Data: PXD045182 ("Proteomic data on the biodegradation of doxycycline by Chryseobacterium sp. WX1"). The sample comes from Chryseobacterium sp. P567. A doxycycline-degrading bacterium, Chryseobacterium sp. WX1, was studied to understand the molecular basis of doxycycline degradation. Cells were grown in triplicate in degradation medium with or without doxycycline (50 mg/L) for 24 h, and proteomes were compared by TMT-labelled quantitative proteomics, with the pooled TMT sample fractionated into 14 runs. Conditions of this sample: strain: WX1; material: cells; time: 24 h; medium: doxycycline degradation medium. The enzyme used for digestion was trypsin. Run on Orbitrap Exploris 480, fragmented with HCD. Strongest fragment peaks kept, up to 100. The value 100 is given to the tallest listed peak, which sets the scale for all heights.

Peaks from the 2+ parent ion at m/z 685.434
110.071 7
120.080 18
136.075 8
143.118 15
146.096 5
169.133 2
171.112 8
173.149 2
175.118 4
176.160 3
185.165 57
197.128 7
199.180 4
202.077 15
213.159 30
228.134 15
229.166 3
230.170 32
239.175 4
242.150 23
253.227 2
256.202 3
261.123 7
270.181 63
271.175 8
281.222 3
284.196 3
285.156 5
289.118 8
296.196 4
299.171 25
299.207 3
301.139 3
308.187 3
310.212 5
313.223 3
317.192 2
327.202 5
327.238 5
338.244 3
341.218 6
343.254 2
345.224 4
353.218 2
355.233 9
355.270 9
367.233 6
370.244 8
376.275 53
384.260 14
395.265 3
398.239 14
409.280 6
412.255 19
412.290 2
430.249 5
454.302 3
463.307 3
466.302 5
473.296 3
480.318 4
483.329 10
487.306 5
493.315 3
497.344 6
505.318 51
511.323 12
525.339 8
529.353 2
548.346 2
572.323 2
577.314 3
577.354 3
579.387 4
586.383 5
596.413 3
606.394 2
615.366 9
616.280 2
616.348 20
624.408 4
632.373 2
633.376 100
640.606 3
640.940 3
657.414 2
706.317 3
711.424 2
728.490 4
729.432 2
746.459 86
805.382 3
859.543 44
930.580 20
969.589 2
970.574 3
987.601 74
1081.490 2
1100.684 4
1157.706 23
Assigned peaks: 376.275 [y1 +K(+229.16)], 505.318 [y2 +E], 633.376 [y3 +Q], 746.459 [y4 +I], 859.543 [y5 +L], 930.580 [y6 +A], 987.601 [y7 +G], 1100.684 [y8 +I], 1157.706 [y9 +G], 213.159 [b2 +VI], 270.181 [b3 +G], 511.323 [b6 +IGA], 624.408 [b7 +L], 487.306 [y2-H2O], 615.366 [y3-H2O], 616.348 [y3-NH3], 729.432 [y4-NH3], 969.589 [y7-H2O], 970.574 [y7-NH3], 493.315 [b6-H2O], 606.394 [b7-H2O], 185.165 [a2], 483.329 [a6], 596.413 [a7], 143.118 [int. IG-CO], 171.112 [int. IG], 228.134 [int. GIG], 242.150 [int. IQ], 284.196 [int. IGI], 299.171 [int. GIGA], 341.218 [int. IGIG], 355.233 [int. LIQ], 230.170 [tag ion]
Peptide call: VIGIGALIQEK(+229.16)
Chance of being right: 0.65
Other possibilities: VIGIGAIIQEK(+229.16), probability 0.35
Neutral mass: 1368.853 Da